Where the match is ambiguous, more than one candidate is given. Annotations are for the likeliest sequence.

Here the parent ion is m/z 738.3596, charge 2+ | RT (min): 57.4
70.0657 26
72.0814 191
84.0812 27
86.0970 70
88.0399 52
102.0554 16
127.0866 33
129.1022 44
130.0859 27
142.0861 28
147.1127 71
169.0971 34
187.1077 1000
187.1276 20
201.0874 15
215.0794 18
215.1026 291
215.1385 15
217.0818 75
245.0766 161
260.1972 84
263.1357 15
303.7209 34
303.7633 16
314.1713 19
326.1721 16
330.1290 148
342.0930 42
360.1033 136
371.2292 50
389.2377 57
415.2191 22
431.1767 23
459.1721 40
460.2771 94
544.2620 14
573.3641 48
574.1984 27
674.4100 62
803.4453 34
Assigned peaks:
147.1127  y1 +K
260.1972  y2 +L
389.2377  y3 +E
460.2771  y4 +A
573.3641  y5 +L
674.4100  y6 +T
803.4453  y7 +E
215.1026  b2 +DV
330.1290  b3 +D
459.1721  b4 +E
574.1984  b5 +D
129.1022  y1-H2O
130.0859  y1-NH3
371.2292  y3-H2O
88.0399  a1
187.1077  a2
431.1767  a4
201.0874  internal AE
215.1385  internal TL
217.0818  internal DE-CO
245.0766  internal DE
314.1713  internal LAE
342.0930  internal DED-H2O
360.1033  internal DED
415.2191  internal ETLA
72.0814  imm. V
84.0812  imm. K-NH3
86.0970  imm. L/I
102.0554  imm. E
Best hit: DVDEDVETLAELK
Est. probability: 99%
Could also be: none in contention
Modified residues: none | Mass error: +0.5 ppm | Share of listed intensity explained: 92% | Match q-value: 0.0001 | Taxon: Fructobacillus tropaeoli | Measured neutral mass: 1474.705 Da | Order not shown by the fragments: D1-V2

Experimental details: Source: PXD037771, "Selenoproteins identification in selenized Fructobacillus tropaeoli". The material is from Fructobacillus tropaeoli. Conditions of this sample: strain: CRL 2034; material: cell-free extract; medium: MRSf; time: 24 h growth; extract: size-exclusion chromatography selenium peak fraction, trypsin digest. The digesting enzyme was trypsin. Instrument: Q Exactive HF; fragmentation: HCD.